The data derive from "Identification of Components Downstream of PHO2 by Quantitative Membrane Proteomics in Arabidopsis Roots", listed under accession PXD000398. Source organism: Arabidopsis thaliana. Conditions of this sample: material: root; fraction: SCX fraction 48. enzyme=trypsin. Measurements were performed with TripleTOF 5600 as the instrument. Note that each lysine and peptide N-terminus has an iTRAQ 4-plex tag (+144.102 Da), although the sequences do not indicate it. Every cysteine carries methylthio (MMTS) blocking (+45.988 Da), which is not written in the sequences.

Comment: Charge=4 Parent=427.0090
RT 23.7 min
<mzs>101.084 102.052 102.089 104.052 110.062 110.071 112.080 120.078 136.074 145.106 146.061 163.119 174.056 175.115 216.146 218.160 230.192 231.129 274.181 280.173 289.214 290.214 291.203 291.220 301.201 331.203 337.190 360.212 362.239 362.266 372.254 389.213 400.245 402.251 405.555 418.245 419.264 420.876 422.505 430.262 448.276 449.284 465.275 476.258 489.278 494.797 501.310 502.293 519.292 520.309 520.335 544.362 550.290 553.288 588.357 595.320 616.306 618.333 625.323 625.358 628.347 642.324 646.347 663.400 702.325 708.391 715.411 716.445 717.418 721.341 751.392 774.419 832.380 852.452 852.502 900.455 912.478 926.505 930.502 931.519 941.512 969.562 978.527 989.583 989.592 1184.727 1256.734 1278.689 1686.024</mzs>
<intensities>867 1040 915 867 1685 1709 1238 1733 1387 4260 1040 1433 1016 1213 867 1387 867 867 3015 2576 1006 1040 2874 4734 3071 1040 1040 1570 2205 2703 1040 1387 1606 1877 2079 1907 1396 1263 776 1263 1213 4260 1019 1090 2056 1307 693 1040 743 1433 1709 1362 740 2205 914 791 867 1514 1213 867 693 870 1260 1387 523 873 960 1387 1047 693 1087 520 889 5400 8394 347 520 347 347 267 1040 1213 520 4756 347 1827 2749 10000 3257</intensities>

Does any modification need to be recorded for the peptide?
No, there is none to report.

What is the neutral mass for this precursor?
From (m/z − 1.00728) × 4 we get 1704.007 Da.

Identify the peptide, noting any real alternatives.
SVSAEVKPVASAK [very high]

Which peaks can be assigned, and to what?
989.58,b7
291.22,y1
449.28,y3
1256.73,b10
489.28,b4
418.25,b3
618.33,b5
663.40,b11-H2O^2+
716.45,y6
544.36,y8^2+
422.51,parent-H2O^4+

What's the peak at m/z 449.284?
At m/z 449.284 the ion is y3, which denotes the last 3 residues (SAK), charge 1+.